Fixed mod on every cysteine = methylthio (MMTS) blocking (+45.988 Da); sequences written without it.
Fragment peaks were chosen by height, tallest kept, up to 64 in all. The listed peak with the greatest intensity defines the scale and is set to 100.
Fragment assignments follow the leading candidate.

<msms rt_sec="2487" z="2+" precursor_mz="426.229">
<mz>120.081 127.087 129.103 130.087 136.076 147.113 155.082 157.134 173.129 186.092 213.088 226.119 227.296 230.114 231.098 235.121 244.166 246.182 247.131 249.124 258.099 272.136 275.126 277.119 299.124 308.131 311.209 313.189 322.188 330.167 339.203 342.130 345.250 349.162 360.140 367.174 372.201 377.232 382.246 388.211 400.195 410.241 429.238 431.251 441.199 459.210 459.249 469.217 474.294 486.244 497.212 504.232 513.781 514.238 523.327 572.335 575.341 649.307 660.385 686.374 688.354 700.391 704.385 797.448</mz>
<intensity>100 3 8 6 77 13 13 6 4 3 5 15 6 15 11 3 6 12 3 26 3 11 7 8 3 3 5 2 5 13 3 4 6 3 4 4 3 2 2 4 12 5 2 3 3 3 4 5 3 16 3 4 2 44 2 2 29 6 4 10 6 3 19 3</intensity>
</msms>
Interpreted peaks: y1 +K (147.11); y2 +V (246.18); y3 +V (345.25); y4 +E (474.29); y5 +T (575.34); y6 +E (704.39); b2 +FE (277.12); y1-H2O (129.10); y1-NH3 (130.09); y6-H2O (686.37); a2 (249.12); int. TEV (330.17); int. ETE-H2O (342.13); int. ETE (360.14); int. TEVV (429.24); int. ETEV (459.21); immonium F (120.08)
Proposed peptide: FETEVVK
Confidence: near certain
Competing matches: n/a
Calculated mass: 850.4436 Da | Stretches of unproven order: none

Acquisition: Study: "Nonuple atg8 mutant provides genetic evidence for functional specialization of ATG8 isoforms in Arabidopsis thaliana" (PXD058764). The sample is from Arabidopsis thaliana. Digestion protease: trypsin. The instrument was Orbitrap Exploris 480, and the fragmentation method was HCD.